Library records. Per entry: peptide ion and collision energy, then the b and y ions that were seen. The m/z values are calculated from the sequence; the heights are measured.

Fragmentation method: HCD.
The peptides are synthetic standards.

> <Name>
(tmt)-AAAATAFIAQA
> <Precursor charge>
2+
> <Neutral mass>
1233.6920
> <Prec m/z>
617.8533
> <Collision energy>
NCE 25
mz,Int. (%),Annotation
218.114,28.0,y2
289.151,21.0,y3
301.207,1.0,b1
402.235,4.0,y4
443.282,2.0,b3
514.319,5.0,b4
615.366,10.0,b5
686.403,58.0,b6
833.472,100.0,b7
946.556,44.0,b8
1017.593,33.0,b9
//

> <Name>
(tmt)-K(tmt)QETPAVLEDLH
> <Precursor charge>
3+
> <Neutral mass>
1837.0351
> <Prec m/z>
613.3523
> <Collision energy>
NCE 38
mz,Int. (%),Annotation
156.077,100.0,y1
269.161,15.0,y2
294.218,2.0,b1^2+
358.247,3.0,b2^2+
384.188,3.0,y3
422.768,16.0,b3^2+
473.292,22.0,b4^2+
513.230,1.0,y4
521.818,4.0,b5^2+
557.337,61.0,b6^2+
587.428,3.0,b1
606.871,35.0,b7^2+
626.314,2.0,y5
663.413,9.0,b8^2+
715.487,2.0,b2
727.935,4.0,b9^2+
785.448,12.0,b10^2+
844.529,5.0,b3
945.577,4.0,b4
1113.667,3.0,b6
1212.735,2.0,b7
//

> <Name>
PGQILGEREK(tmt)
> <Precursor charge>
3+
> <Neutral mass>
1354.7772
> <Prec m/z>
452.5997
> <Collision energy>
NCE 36
mz,Int. (%),Annotation
155.081,12.0,b2
283.140,21.0,b3
331.213,8.0,y3^2+
376.276,8.0,y1
395.735,2.0,y4^2+
396.224,3.0,b4
424.245,16.0,y5^2+
480.787,30.0,y6^2+
505.318,8.0,y2
537.329,28.0,y7^2+
601.359,21.0,y8^2+
629.869,100.0,y9^2+
847.484,4.0,y5
960.568,3.0,y6
//

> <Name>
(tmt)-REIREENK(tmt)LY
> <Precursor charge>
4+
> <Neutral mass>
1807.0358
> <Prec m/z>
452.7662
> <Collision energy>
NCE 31
mz,Int. (%),Annotation
182.081,57.1,y1
193.639,6.3,b1^2+
258.161,4.8,b2^2+
262.171,4.8,b4^3+
295.165,14.3,y2
305.185,9.5,b5^3+
348.200,17.5,b6^3+
386.214,22.2,b7^3+
448.258,27.0,y5^2+
505.300,100.0,b8^3+
515.314,6.3,b2
521.796,7.9,b6^2+
542.995,47.6,b9^3+
578.817,19.0,b7^2+
647.372,22.2,y8^2+
652.423,7.9,y3
711.893,9.5,y9^2+
766.466,11.1,y4
895.509,6.3,y5
//

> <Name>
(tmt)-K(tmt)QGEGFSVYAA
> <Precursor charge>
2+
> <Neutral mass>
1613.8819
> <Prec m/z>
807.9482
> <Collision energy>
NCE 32
mz,Int. (%),Annotation
161.092,3.0,y2
324.155,3.0,y3
479.790,8.0,b5^2+
553.324,26.0,b6^2+
587.428,5.0,b1
596.840,100.0,b7^2+
646.374,56.0,b8^2+
715.487,2.0,b2
727.906,27.0,b9^2+
763.424,9.0,b10^2+
901.551,2.0,b4
958.572,1.0,b5
1105.641,3.0,b6
1192.673,5.0,b7
1291.741,3.0,b8
//

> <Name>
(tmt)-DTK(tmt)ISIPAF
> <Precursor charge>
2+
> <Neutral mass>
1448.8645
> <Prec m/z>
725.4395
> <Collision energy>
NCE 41
mz,Int. (%),Annotation
166.086,3.0,y1
237.123,6.0,y2
334.176,13.0,y3
345.197,10.0,b1
446.245,5.0,b2
447.260,1.0,y4
458.797,25.0,b4^2+
502.313,100.0,b5^2+
502.821,22.0,y7^2+
558.855,20.0,b6^2+
607.381,3.0,b7^2+
642.900,4.0,b8^2+
647.376,3.0,y6
803.503,18.0,b3
916.587,13.0,b4
1003.619,24.0,b5
1004.634,5.0,y7
1116.703,4.0,b6
//

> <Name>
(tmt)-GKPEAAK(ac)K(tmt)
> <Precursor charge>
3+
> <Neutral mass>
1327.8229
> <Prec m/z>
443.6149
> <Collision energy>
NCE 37
mz,Int. (%),Annotation
273.694,13.0,y2^2+
309.213,7.0,y3^2+
321.195,2.0,b4^2+
344.731,2.0,y4^2+
356.713,6.0,b5^2+
376.276,62.0,y1
392.232,2.0,b6^2+
415.287,100.0,b2
457.779,8.0,y6^2+
546.381,32.0,y2
617.418,26.0,y3
641.382,6.0,b4
688.456,20.0,y4
712.419,2.0,b5
783.456,1.0,b6
817.498,5.0,y5
//

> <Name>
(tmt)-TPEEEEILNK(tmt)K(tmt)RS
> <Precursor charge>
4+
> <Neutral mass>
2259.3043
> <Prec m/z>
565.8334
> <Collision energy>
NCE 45
mz,Int. (%),Annotation
262.151,4.0,y2
310.208,1.0,y3^2+
331.218,100.0,b1
401.936,1.0,y6^3+
439.631,16.0,y7^3+
482.645,8.0,y8^3+
488.837,3.0,y4^2+
525.659,6.0,y9^3+
545.858,5.0,y5^2+
557.313,43.0,b3
568.673,4.0,y10^3+
602.401,18.0,y6^2+
619.409,1.0,y3
644.039,16.0,y12^3+
658.943,10.0,y7^2+
667.061,2.0,b11^3+
686.356,28.0,b4
723.464,7.0,y8^2+
787.985,7.0,y9^2+
815.398,15.0,b5
852.506,8.0,y10^2+
917.028,8.0,y11^2+
944.441,14.0,b6
965.554,6.0,y12^2+
1057.525,2.0,b7
//

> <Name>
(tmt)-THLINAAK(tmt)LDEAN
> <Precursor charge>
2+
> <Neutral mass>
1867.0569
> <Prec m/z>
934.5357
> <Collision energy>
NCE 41
mz,Int. (%),Annotation
331.218,55.0,b1
468.277,100.0,b2
581.361,70.0,b3
654.414,14.0,b8^2+
694.445,30.0,b4
710.956,4.0,b9^2+
768.469,22.0,b10^2+
808.488,28.0,b5
832.990,9.0,b11^2+
879.525,12.0,b6
918.509,7.0,y6
950.562,9.0,b7
989.547,5.0,y7
1060.584,6.0,y8
1174.627,4.0,y9
//

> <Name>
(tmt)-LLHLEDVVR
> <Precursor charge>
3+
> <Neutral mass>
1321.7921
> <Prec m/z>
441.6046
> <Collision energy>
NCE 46
mz,Int. (%),Annotation
175.119,34.0,y1
274.187,5.0,y2
297.202,4.0,b3^2+
343.254,100.0,b1
373.256,22.0,y3
456.338,62.0,b2
475.779,1.0,b6^2+
488.283,9.0,y4
593.397,7.0,b3
617.325,10.0,y5
730.409,6.0,y6
//

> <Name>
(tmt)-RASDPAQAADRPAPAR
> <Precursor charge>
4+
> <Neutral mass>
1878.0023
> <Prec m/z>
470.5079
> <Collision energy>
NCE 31
mz,Int. (%),Annotation
175.119,7.0,y1
246.156,1.0,y2
272.674,2.0,b3^2+
330.187,100.0,b4^2+
334.204,7.0,y6^2+
343.209,2.0,y3
414.246,2.0,y4
427.236,2.0,y8^2+
456.911,5.0,b11^3+
462.754,4.0,y9^2+
478.262,4.0,b7^2+
511.299,9.0,y5
512.941,3.0,b13^3+
513.780,3.0,b8^2+
526.783,6.0,y10^2+
562.302,2.0,y11^2+
568.971,3.0,b15^3+
606.812,5.0,b10^2+
610.828,80.0,y12^2+
659.367,2.0,b4
667.400,1.0,y6
//

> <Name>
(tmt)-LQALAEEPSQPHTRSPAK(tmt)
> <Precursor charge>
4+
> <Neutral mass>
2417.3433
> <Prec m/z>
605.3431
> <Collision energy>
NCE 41
mz,Int. (%),Annotation
343.254,17.0,b1
374.891,3.0,y8^3+
376.276,15.0,y1
444.777,7.0,y6^2+
447.313,2.0,y2
471.313,45.0,b2
513.306,9.0,y7^2+
542.350,100.0,b3
544.366,16.0,y3
561.833,82.0,y8^2+
625.862,8.0,y9^2+
631.398,10.0,y4
655.434,64.0,b4
669.378,28.0,y10^2+
717.904,87.0,y11^2+
726.471,38.0,b5
782.426,10.0,y12^2+
846.947,10.0,y13^2+
855.514,24.0,b6
882.466,6.0,y14^2+
984.556,10.0,b7
1122.658,3.0,y8
//

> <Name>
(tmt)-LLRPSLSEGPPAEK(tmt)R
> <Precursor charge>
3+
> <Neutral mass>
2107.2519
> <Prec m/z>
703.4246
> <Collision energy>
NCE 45
mz,Int. (%),Annotation
175.119,95.0,y1
266.692,28.0,y2^2+
306.723,12.0,b3^2+
331.213,5.0,y3^2+
343.254,100.0,b1
398.766,5.0,b5^2+
415.258,9.0,y5^2+
456.338,50.0,b2
463.785,15.0,y6^2+
492.295,41.0,y7^2+
498.824,7.0,b7^2+
532.377,35.0,y2
563.345,23.0,b8^2+
591.856,37.0,b9^2+
600.333,5.0,y9^2+
612.439,17.0,b3
640.382,24.0,b10^2+
656.875,3.0,y10^2+
661.419,5.0,y3
688.909,5.0,b11^2+
700.391,6.0,y11^2+
724.427,7.0,b12^2+
732.457,5.0,y4
748.917,16.0,y12^2+
788.948,5.0,b13^2+
829.509,37.0,y5
926.562,21.0,y6
967.577,28.0,b14^2+
983.584,34.0,y7
996.640,7.0,b7
1112.626,8.0,y8
1125.683,27.0,b8
1182.704,24.0,b9
1199.658,14.0,y9
1399.774,5.0,y11
1496.827,20.0,y12
1576.890,7.0,b13
//

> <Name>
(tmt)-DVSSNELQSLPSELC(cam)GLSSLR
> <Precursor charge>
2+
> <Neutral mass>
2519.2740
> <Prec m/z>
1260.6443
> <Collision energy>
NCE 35
mz,Int. (%),Annotation
175.119,24.0,y1
288.203,5.0,y2
345.197,69.0,b1
375.235,7.0,y3
444.266,37.0,b2
462.267,13.0,y4
531.298,24.0,b3
575.351,3.0,y5
618.330,15.0,b4
632.373,14.0,y6
732.373,21.0,b5
792.403,12.0,y7
861.415,56.0,b6
905.487,21.0,y8
974.499,34.0,b7
1034.530,5.0,y9
1102.558,33.0,b8
1121.562,6.0,y10
1189.590,30.0,b9
1218.615,100.0,y11
1302.674,25.0,b10
1331.699,14.0,y12
1418.731,23.0,y13
1546.789,12.0,y14
1615.801,2.0,b13
1659.873,9.0,y15
1728.885,1.0,b14
1788.916,3.0,y16
1902.959,2.0,y17
1989.991,3.0,y18
//